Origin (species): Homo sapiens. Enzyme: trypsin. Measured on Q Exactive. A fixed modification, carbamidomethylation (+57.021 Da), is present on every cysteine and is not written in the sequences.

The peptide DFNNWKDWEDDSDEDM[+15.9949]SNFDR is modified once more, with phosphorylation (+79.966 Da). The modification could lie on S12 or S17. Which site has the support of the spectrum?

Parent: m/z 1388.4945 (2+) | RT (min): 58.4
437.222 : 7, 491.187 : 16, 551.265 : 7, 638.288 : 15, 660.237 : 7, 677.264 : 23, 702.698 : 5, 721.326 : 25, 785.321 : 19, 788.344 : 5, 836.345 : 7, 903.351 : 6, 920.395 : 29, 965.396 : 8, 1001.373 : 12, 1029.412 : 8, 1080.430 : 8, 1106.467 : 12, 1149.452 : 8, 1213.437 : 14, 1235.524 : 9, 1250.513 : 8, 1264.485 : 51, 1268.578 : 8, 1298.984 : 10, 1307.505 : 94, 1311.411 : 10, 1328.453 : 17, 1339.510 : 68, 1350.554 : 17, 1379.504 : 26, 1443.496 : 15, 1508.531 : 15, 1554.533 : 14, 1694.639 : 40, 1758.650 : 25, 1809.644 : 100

Modification at S12 explains y5 at 638.288, y6 at 785.321 and y8 at 1029.412; modification at S17 does not. With the modification at S12, the peptide reads DFNNWKDWEDDS[+79.9663]DEDM[+15.9949]SNFDR.

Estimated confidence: 99%
Assigned peaks: 437.22 (y3); 491.19 (b4); 551.27 (y4); 638.29 (y5); 660.24 (b5-17); 677.26 (b5); 721.33 (y6-64); 785.32 (y6); 788.34 (b6-17); 903.35 (b7-17); 920.40 (b7); 965.40 (y8-64); 1001.37 (y16-98^2); 1029.41 (y8); 1080.43 (y9-64); 1106.47 (b8); 1213.44 (y10-98); 1235.52 (b9); 1311.41 (y10); 1328.45 (y11-98); 1339.51 (p-98^2); 1350.55 (b10); 1379.50 (p-18^2); 1443.50 (y12-98); 1758.65 (y14-98)